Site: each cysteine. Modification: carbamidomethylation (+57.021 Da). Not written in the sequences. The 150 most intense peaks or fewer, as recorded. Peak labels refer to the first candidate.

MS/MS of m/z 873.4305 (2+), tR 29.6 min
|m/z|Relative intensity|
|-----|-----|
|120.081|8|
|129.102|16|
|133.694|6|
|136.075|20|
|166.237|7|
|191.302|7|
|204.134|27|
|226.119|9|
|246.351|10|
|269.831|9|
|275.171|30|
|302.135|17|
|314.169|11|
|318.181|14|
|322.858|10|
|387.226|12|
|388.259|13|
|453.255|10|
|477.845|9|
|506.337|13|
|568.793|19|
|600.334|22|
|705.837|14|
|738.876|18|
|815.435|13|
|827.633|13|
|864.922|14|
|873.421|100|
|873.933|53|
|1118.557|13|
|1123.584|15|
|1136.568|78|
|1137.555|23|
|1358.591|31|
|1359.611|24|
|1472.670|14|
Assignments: 204.134 = y2 +GK, 275.171 = y3 +A, 388.259 = y4 +I, 600.334 = y6 +PD, 1136.568 = y12, 568.793 = y12++, 318.181 = b3 +FGL, 1358.591 = b13, 129.102 = y1-H2O, 1118.557 = y12-H2O, 705.837 = y14-H2O++, 864.922 = prec-NH3++, 120.081 = Imm-F, 136.075 = Imm-Y
Candidate: FGLYEPSHGSAPDIAGK (0.90)
Modifications: none
Calculated monoisotopic mass: 1744.8420 Da
Precursor error: +2.5 ppm
Bond coverage: 6 of 16
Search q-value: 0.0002
From protein: 3-isopropylmalate dehydrogenase (leuB, B0MCE2)
Residues: 277-293
Observed mass: 1744.846 Da
Residues the ladder does not order: F1-L3, Y4-E5, P6-A11, P12-D13, G16-K17

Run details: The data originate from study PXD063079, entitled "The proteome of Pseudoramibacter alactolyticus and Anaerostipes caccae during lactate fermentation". The study covers Anaerostipes caccae and Pseudoramibacter alactolyticus. The sample: material: cells; time: mid-exponential phase. Protease for the digest: trypsin. Measured on Q Exactive (HCD).